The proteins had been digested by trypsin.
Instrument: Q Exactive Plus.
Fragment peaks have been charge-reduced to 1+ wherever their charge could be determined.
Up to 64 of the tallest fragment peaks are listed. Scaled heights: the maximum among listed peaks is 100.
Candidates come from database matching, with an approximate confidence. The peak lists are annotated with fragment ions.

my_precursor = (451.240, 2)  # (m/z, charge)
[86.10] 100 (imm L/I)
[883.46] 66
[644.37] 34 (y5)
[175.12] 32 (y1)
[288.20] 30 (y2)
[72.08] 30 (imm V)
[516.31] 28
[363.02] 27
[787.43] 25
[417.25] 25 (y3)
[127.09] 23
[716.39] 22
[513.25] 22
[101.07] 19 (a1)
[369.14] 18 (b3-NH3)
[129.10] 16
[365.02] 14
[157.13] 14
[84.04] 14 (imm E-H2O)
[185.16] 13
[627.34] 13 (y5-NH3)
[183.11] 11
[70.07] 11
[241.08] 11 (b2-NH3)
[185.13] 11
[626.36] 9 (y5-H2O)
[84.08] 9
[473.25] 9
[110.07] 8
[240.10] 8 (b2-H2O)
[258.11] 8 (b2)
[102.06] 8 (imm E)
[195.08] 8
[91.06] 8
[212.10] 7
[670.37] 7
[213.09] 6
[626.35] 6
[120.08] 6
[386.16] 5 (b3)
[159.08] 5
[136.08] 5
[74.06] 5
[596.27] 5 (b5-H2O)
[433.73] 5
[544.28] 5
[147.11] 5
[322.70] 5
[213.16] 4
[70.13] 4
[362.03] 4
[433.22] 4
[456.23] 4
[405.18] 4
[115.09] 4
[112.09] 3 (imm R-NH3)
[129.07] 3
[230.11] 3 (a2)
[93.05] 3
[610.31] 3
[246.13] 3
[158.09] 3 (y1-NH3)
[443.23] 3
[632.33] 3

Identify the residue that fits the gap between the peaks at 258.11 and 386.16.
The gap is 128.05, which matches glutamine (Q), residue mass 128.06.

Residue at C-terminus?
That is arginine (R).

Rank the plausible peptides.
QEQVELR [very strong, 99%]